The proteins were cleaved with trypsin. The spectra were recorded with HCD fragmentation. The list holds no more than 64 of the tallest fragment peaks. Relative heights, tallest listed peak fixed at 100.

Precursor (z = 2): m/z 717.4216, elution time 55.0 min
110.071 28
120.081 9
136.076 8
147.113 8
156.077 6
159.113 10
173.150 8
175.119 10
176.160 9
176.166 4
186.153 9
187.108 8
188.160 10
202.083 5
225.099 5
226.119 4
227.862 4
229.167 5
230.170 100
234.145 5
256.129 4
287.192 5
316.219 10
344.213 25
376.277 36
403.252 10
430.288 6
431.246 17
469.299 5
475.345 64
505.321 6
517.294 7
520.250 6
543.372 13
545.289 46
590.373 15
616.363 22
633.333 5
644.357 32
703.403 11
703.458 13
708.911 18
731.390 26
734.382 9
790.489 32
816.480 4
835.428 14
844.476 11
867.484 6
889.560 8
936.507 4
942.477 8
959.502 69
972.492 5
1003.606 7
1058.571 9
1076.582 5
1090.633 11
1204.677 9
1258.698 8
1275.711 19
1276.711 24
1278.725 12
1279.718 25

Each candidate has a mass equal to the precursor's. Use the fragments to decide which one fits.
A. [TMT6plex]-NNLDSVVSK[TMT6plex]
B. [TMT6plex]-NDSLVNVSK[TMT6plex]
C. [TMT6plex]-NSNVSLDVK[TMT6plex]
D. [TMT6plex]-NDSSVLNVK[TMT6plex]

Answer: C ([TMT6plex]-NSNVSLDVK[TMT6plex]). b and y ions that find a matching peak: 4 for A, 4 for B, 16 for C and 6 for D.

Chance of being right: 0.99
Labelled peaks:
internal VS-CO: 159.11
internal VS: 187.11
internal SN: 202.08
intact tag: 230.17
a(1): 316.22
b(1): 344.21
y(1): 376.28
a(2): 403.25
b(2): 431.25
y(2): 475.35
a(3): 517.29
b(3): 545.29
y(3): 590.37
a(4): 616.36
b(4): 644.36
y(4): 703.46
precursor-NH3++: 708.91
b(5): 731.39
y(5): 790.49
a(6): 816.48
b(6): 844.48
y(6): 889.56
b(7)-NH3: 942.48
b(7): 959.50
y(7): 1003.61
b(8): 1058.57
y(8): 1090.63